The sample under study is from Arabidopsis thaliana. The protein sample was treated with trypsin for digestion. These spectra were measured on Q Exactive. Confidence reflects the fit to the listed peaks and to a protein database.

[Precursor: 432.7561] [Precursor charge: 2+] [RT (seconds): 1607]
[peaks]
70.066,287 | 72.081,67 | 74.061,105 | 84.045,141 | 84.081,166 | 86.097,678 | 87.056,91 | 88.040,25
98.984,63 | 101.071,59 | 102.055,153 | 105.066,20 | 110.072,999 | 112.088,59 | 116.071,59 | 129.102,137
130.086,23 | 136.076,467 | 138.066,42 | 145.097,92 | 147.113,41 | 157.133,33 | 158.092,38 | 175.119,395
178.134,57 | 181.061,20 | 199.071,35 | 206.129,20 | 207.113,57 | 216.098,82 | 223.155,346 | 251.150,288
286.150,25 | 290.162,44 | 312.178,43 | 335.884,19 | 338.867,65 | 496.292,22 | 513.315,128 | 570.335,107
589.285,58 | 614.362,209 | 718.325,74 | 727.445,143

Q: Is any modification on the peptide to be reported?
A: Negative.

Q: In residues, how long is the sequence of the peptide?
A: Peptide length = 7 residues.

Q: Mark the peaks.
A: y1 +R = 175.119, y4 +PLQ = 513.315, y5 +T = 614.362, y6 +L = 727.445, b2 +HL = 251.150, y1-NH3 = 158.092, y2-NH3 = 286.150, y4-NH3 = 496.292, a2 = 223.155, immonium P = 70.066, immonium T = 74.061, immonium Q-NH3 = 84.045, immonium L/I = 86.097, immonium Q = 101.071, immonium H = 110.072, immonium R-NH3 = 112.088

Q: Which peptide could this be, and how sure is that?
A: HLTPLQR
Conf.: highly likely, 90%
Alternative assignments: HLTPIQR [less likely, 5%]
The sequence fits with Ile and with Leu.

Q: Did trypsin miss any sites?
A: Count: 0.

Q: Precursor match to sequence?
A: With a calculated m/z of 432.7561, the error comes to -0.1 ppm.

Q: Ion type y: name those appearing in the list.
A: y1, y4, y5 and y6.